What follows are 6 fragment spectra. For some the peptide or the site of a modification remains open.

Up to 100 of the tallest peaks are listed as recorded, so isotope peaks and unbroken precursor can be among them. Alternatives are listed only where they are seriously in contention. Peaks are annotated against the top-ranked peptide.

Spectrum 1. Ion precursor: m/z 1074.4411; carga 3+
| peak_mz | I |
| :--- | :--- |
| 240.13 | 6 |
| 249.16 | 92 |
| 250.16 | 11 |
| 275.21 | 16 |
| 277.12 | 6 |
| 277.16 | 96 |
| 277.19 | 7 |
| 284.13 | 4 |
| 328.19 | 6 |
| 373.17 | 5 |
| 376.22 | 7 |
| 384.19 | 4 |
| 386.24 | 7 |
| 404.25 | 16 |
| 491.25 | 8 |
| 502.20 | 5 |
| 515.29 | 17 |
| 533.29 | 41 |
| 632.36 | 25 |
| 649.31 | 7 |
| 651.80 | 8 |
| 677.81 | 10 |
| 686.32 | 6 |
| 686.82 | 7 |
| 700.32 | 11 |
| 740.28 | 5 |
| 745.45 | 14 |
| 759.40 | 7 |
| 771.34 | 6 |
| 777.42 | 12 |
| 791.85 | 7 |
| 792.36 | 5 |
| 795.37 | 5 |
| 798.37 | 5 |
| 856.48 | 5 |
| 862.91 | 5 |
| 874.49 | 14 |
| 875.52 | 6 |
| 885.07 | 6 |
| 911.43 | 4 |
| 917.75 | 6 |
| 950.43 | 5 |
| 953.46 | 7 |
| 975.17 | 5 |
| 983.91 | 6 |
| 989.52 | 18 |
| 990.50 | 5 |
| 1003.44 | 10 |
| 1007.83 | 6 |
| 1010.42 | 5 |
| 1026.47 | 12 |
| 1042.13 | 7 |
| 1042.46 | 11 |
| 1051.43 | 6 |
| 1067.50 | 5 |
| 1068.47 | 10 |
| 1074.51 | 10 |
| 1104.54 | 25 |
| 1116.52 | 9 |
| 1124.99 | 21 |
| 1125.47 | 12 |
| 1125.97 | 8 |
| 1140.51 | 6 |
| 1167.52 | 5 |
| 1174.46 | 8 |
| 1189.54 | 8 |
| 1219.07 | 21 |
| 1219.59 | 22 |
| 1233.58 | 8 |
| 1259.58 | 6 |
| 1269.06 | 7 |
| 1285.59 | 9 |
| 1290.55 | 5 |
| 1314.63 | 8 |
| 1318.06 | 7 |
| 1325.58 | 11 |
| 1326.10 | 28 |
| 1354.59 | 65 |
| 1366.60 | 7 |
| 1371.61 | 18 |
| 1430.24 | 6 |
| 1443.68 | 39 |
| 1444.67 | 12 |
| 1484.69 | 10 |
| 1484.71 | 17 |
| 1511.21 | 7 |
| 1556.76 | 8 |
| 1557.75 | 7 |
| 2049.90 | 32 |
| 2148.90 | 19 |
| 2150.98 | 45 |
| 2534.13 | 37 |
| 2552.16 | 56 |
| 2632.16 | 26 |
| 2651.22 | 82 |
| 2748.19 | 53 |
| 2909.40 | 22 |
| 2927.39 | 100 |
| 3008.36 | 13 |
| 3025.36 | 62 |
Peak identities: {"249.16": "a2+", "250.16": "a2+ isotope", "275.21": "y2+", "277.16": "b2+", "328.19": "int LVD", "373.17": "int VDGT", "376.22": "b3+", "386.24": "y3-H2O+", "404.25": "y3+", "491.25": "b4+", "515.29": "y4-H2O+", "533.29": "y4+", "632.36": "y5+", "649.31": "b6+", "651.80": "y11-H3PO4++", "745.45": "y6+", "759.40": "b7-H2O+", "771.34": "b14++", "777.42": "b7+", "791.85": "y13-H3PO4++", "856.48": "y7-H2O+", "874.49": "y7+", "989.52": "y8+", "1010.42": "b18-H3PO4++", "1104.54": "y9+", "1233.58": "y10+", "1314.63": "b13-H3PO4+", "1443.68": "b14-H3PO4+", "1556.76": "b15-H3PO4+"}
Best candidate: YLVDGTKPNAGS[Phospho]EEIS[Phospho]S[Phospho]EDDELVEEKK 70%; alternatively YLVDGT[Phospho]KPNAGSEEIS[Phospho]S[Phospho]EDDELVEEKK 15%
These differ only in where the modification sits.

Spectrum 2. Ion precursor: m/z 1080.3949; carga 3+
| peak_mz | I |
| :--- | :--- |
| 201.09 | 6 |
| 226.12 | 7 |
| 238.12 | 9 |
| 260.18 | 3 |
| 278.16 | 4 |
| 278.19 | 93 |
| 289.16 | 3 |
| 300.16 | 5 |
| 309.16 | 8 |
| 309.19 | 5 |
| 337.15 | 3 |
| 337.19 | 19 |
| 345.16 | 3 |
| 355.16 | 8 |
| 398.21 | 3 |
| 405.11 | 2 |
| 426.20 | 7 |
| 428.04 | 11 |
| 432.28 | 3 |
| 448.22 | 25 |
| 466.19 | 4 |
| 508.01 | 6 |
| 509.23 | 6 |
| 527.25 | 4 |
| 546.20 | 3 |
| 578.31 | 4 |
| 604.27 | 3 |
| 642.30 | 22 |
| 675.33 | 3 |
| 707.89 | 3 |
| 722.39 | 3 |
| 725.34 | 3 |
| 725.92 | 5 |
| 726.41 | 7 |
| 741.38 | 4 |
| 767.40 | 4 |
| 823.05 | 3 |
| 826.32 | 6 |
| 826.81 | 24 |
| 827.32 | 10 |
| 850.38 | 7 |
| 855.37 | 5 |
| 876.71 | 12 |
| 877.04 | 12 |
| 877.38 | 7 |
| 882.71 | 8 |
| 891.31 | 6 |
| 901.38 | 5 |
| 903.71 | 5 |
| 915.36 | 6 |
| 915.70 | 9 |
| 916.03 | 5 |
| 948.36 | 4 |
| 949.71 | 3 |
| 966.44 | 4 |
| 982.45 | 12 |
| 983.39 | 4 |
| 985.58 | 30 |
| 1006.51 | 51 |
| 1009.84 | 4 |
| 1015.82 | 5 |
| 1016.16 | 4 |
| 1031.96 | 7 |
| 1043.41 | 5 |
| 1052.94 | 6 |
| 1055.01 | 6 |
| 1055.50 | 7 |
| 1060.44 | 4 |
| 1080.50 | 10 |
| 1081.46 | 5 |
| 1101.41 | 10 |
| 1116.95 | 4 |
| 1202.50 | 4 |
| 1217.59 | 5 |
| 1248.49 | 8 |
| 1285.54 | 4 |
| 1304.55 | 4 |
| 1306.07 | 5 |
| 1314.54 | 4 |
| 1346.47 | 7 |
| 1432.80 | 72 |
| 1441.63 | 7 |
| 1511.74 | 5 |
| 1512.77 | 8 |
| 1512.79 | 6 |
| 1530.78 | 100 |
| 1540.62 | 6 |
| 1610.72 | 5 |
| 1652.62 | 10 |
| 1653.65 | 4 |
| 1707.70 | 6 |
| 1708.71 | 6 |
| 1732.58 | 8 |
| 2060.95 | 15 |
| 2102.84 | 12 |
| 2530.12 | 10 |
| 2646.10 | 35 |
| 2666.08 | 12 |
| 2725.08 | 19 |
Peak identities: {"300.16": "b3+", "398.21": "y3+", "578.31": "y5-CH4SO+", "642.30": "y5+", "725.34": "b8+", "741.38": "y6+", "982.45": "b11-H3PO4+", "1006.51": "y9+"}
Best candidate: VAEPGAEATS[Phospho]ST[Phospho]GEES[Phospho]GS[Phospho]EHPPAVPM[Oxidation]HNK 10%; alternatively VAEPGAEATSS[Phospho]T[Phospho]GEES[Phospho]GS[Phospho]EHPPAVPM[Oxidation]HNK 10%; alternatively VAEPGAEAT[Phospho]SST[Phospho]GEES[Phospho]GS[Phospho]EHPPAVPM[Oxidation]HNK 10%; alternatively VAEPGAEAT[Phospho]S[Phospho]STGEES[Phospho]GS[Phospho]EHPPAVPM[Oxidation]HNK 5%
These differ only in where the modification sits.

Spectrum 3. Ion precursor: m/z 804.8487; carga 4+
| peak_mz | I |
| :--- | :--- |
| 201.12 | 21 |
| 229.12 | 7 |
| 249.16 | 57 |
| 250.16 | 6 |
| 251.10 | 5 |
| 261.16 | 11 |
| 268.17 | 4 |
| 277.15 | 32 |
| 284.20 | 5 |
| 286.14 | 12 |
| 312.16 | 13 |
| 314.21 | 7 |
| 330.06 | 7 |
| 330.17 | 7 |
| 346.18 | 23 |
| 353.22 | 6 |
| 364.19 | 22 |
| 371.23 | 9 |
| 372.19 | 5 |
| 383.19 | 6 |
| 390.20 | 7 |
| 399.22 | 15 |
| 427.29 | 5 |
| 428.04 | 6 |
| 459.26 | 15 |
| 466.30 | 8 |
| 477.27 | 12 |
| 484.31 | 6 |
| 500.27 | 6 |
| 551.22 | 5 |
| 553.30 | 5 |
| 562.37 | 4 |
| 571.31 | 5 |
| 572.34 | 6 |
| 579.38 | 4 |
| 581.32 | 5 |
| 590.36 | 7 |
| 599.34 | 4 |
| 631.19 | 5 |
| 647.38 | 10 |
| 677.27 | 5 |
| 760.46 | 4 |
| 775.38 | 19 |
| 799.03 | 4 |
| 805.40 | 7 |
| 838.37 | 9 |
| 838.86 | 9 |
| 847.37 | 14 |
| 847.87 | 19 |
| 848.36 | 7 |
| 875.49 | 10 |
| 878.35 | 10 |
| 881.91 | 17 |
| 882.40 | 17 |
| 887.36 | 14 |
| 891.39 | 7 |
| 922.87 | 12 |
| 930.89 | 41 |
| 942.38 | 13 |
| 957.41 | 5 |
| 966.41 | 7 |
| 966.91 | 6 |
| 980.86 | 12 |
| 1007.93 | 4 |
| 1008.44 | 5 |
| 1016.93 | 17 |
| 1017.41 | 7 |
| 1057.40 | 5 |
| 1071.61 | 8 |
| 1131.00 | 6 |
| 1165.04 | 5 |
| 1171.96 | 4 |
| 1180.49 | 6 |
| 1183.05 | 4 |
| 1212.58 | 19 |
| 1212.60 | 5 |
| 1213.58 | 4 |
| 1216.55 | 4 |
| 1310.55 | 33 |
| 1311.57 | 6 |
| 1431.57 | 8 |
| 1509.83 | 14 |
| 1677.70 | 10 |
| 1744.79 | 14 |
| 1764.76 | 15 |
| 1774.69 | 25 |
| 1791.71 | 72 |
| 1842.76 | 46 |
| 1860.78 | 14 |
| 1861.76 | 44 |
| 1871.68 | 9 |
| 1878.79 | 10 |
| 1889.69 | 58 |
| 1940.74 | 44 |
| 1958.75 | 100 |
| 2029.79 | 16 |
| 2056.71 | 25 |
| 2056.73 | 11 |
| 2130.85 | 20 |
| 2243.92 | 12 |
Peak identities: {"249.16": "a2+", "250.16": "a2+ isotope", "261.16": "y2+", "277.15": "b2+", "284.20": "int LLG", "286.14": "int GID", "312.16": "int DLT-H2O", "314.21": "int SLL", "330.17": "int DLT", "346.18": "b3-H2O+", "364.19": "b3+", "371.23": "int SLLG", "372.19": "y3-H2O+", "390.20": "y3+", "399.22": "int LGID", "459.26": "b4-H2O+", "477.27": "b4+", "572.34": "b5-H2O+", "590.36": "b5+", "647.38": "b6+", "760.46": "b7+", "775.38": "y6+", "875.49": "b8+", "942.38": "y7+", "1057.40": "y8+", "1071.61": "b10-H2O+", "1212.58": "y10-H3PO4+", "1310.55": "y10+", "1958.75": "y16-H3PO4+", "2029.79": "y17-H3PO4+", "2056.73": "y16+", "2130.85": "y18-H3PO4+", "2243.92": "y19-H3PO4+"}
Best candidate: LYSLLGIDLTAPS[Phospho]NNSS[Phospho]PRDS[Phospho]PC[Carbamidomethyl]KENK 55%; alternatively LYSLLGIDLTAPSNNS[Phospho]S[Phospho]PRDS[Phospho]PC[Carbamidomethyl]KENK 25%; alternatively LYSLLGIDLTAPS[Phospho]NNS[Phospho]SPRDS[Phospho]PC[Carbamidomethyl]KENK 15%
These differ only in where the modification sits.
From protein: Protein strawberry notch homolog 1 (SBNO1, A3KN83)
Protein positions: 677-703

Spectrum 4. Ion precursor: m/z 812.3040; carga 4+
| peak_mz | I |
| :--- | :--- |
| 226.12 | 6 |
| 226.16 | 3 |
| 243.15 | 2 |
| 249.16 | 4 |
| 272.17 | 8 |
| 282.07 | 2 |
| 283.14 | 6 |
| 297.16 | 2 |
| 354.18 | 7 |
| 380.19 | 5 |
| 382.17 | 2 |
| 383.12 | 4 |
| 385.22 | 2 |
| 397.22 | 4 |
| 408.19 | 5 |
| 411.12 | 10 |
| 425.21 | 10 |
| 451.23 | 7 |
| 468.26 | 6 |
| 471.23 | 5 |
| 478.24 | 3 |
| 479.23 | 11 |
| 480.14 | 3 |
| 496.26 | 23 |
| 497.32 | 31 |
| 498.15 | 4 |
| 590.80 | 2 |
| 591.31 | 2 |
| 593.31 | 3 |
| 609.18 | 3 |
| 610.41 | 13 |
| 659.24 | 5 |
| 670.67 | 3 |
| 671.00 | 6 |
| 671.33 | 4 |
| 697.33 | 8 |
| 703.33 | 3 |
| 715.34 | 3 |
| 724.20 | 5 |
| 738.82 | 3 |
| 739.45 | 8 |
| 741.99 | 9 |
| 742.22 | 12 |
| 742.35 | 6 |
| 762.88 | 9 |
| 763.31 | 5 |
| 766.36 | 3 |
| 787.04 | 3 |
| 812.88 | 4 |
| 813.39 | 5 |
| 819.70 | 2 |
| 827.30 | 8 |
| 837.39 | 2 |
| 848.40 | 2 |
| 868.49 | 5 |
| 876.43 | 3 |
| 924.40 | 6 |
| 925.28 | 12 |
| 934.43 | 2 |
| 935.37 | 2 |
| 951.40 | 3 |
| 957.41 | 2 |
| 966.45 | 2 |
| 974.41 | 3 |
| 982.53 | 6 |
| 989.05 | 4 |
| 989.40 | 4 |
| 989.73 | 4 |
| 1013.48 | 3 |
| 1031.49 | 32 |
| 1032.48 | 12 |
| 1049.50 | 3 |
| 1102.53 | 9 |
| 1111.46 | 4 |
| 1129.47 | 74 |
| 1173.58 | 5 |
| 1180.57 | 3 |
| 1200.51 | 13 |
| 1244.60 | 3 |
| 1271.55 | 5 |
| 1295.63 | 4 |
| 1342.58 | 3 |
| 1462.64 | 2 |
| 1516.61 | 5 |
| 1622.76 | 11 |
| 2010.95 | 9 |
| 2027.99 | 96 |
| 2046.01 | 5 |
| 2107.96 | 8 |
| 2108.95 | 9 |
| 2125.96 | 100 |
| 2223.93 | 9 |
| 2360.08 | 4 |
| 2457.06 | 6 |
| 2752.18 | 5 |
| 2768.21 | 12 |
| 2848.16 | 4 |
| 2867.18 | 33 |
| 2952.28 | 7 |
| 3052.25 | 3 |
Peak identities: {"249.16": "y4++", "272.17": "y2+", "497.32": "y4+", "590.80": "y10-H3PO4++", "593.31": "int PPRNQ", "610.41": "y5+", "739.45": "y6+", "741.99": "y18+++", "868.49": "y7+", "925.28": "b8-H3PO4+", "982.53": "y8+", "1295.63": "y11-H3PO4+", "1462.64": "y12-H3PO4+", "2125.96": "y18-H3PO4+", "2223.93": "y18+", "2457.06": "y21-H3PO4+"}
Best candidate: IS[Phospho]DS[Phospho]ESEDPPRNQAS[Phospho]DS[Phospho]ENEELPKPR 40%; alternatively IS[Phospho]DSES[Phospho]EDPPRNQAS[Phospho]DS[Phospho]ENEELPKPR 30%; alternatively ISDS[Phospho]ES[Phospho]EDPPRNQAS[Phospho]DS[Phospho]ENEELPKPR 15%
These differ only in where the modification sits.
From protein: Protein IWS1 homolog (IWS1, Q96ST2)
Protein positions: 273-298

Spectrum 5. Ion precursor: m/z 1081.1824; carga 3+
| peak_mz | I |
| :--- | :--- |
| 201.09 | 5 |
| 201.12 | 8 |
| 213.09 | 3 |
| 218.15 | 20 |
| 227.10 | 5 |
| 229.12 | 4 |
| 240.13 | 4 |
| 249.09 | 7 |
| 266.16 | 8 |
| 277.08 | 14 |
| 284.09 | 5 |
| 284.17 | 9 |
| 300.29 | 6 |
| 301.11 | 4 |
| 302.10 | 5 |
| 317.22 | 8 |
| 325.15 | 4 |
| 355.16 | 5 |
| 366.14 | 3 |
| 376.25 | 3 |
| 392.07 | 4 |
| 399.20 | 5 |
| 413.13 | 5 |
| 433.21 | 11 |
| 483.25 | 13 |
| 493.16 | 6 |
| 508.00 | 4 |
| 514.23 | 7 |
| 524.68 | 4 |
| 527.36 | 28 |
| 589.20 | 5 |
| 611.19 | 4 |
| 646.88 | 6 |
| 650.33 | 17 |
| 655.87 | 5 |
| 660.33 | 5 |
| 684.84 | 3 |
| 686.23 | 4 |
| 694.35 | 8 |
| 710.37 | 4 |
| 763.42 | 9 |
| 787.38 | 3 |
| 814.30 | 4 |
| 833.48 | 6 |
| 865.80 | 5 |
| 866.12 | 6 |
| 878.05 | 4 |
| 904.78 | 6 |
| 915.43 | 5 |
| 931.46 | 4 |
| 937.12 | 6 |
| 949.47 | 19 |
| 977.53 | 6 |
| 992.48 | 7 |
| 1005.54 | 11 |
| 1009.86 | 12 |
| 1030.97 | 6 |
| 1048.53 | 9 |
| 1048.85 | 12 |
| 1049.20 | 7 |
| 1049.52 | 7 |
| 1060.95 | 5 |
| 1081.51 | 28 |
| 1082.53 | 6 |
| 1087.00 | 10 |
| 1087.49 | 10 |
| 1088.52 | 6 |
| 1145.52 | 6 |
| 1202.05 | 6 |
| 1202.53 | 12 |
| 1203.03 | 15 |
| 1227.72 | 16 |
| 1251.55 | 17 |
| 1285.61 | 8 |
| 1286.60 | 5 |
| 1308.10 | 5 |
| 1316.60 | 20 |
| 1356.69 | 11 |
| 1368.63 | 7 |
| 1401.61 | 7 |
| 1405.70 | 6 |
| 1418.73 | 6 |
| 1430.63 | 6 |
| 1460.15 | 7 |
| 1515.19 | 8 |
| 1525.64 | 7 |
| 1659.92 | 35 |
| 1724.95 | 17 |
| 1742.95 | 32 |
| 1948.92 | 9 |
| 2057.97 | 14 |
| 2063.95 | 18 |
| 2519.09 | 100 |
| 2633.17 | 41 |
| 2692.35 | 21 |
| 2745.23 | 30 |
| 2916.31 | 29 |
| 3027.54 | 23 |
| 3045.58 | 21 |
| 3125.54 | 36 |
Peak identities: {"201.12": "y2-NH3+", "218.15": "y2+", "317.22": "y3+", "433.21": "b4+", "527.36": "y5+", "660.33": "b12++", "694.35": "y6+", "787.38": "b7+", "931.46": "y9-H2O+", "949.47": "y9+", "1048.53": "precursor-H3PO4+++", "1401.61": "y13+", "1418.73": "b13+", "1659.92": "b15+", "1742.95": "b16-H3PO4+"}
Best candidate: VAFDPEQKPLHGVLKT[Phospho]PTSS[Phospho]PASS[Phospho]PLVAK 65%; alternatively VAFDPEQKPLHGVLKT[Phospho]PTS[Phospho]SPASS[Phospho]PLVAK 10%; alternatively VAFDPEQKPLHGVLKT[Phospho]PT[Phospho]SSPASS[Phospho]PLVAK 5%
These differ only in where the modification sits.
From protein: Ribosomal RNA processing protein 1 homolog B (RRP1B, Q14684)
Protein positions: 713-741

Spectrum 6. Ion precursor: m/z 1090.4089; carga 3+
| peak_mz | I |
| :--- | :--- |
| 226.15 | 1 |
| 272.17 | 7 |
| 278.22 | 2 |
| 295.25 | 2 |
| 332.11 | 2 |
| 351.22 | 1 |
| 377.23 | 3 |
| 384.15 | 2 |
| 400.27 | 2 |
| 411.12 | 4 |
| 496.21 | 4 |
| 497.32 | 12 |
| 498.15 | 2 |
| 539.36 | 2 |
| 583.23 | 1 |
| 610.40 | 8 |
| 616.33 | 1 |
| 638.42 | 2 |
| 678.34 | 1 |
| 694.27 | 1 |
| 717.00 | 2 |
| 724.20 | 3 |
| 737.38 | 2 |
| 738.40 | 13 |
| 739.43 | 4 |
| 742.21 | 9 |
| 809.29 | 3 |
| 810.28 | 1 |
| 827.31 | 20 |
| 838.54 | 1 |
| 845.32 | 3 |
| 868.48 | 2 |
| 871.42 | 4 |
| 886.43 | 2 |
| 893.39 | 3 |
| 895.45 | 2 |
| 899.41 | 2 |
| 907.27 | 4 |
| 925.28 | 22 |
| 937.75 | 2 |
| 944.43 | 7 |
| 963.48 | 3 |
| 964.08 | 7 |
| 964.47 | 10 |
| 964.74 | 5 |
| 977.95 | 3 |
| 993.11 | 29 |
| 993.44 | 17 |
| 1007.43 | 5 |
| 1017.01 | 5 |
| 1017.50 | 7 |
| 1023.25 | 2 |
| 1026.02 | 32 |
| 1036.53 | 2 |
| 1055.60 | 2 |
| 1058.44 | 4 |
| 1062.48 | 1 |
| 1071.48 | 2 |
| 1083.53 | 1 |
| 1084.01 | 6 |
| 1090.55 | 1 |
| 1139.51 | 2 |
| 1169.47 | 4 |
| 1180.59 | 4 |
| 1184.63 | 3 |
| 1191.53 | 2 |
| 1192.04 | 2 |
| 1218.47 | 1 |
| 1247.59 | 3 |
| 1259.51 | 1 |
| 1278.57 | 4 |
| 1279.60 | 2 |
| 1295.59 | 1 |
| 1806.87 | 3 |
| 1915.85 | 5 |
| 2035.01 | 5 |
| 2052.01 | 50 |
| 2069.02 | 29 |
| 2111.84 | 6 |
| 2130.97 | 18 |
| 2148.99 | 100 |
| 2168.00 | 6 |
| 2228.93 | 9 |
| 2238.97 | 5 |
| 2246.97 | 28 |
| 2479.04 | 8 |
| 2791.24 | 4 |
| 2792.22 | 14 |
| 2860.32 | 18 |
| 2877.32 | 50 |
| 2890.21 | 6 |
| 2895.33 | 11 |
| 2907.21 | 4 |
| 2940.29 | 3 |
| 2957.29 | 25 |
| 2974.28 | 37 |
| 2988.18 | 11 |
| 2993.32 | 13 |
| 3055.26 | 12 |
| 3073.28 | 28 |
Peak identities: nothing assigned
Best candidate: no reliable match

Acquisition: Species of origin: Homo sapiens. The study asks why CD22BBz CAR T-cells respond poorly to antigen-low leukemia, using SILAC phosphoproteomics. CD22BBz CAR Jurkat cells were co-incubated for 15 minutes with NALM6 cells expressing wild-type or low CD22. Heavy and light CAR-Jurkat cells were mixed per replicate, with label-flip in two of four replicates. The protease here was trypsin. Data acquired on Q Exactive HF-X. Note that fragments of known charge are reported as if singly charged.